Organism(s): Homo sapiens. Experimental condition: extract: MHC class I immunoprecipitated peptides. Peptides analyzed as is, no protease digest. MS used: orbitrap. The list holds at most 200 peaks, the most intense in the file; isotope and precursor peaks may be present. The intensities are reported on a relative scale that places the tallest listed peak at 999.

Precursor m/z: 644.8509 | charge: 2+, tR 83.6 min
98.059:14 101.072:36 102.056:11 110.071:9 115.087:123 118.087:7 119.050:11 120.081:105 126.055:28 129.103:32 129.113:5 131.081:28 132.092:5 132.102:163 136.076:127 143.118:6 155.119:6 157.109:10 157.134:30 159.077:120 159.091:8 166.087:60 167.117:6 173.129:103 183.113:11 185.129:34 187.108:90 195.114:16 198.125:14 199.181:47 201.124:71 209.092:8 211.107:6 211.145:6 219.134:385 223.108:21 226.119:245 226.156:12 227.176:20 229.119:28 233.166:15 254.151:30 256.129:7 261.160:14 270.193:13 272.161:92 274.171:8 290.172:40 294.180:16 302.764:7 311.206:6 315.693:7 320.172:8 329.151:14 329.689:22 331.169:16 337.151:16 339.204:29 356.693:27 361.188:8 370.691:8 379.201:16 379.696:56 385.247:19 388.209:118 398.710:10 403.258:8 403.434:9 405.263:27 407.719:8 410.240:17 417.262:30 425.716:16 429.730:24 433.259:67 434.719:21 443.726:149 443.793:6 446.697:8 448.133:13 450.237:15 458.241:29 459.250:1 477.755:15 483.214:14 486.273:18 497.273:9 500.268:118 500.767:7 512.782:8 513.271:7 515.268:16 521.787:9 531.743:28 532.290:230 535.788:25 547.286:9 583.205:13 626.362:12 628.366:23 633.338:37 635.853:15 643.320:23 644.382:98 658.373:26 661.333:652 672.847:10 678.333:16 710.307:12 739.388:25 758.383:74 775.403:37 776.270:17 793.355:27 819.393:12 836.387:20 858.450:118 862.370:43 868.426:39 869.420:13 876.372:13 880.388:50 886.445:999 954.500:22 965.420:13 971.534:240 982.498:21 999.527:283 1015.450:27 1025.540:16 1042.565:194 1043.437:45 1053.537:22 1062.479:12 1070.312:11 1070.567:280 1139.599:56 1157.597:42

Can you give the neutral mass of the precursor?
1287.687 Da, which is the difference m/z − 1.00728 multiplied by 2.

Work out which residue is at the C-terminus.
That is leucine or isoleucine (L/I).

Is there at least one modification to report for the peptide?
None to report.

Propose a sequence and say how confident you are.
RLFDEPQLASL [near certain]

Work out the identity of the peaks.
Q immonium (101.072), E immonium (102.056), F immonium (120.081), a1 (129.113), int. AS-CO (131.081), y1 (132.102), int. LA-CO (157.134), int. AS (159.077), int. LA (185.129), int. PQ-CO (198.125), y2-H2O (201.124), y2 (219.134), int. PQ (226.119), int. LF-CO (233.166), int. LF (261.160), b2 (270.193), y3-H2O (272.161), y3 (290.172), b5++ (331.169), int. PQL (339.204), b6-H2O++ (370.691), b6++ (379.696), y4-H2O (385.247), y4 (403.258), int. PQLA (410.240), b3 (417.262), b7-H2O++ (434.719), b7++ (443.726), int. PQLAS (497.273), b8++ (500.268), b8++ isotope (500.767), b4-NH3 (515.268), b4 (532.290), b9++ (535.788), y6 (628.366), a5 (633.338), b5 (661.333), b6 (758.383), a7 (858.450), b7-H2O (868.426), b7 (886.445), a8 (971.534), b8-NH3 (982.498), b8 (999.527), a9 (1042.565), b9-NH3 (1053.537), b9 (1070.567), b10 (1157.597)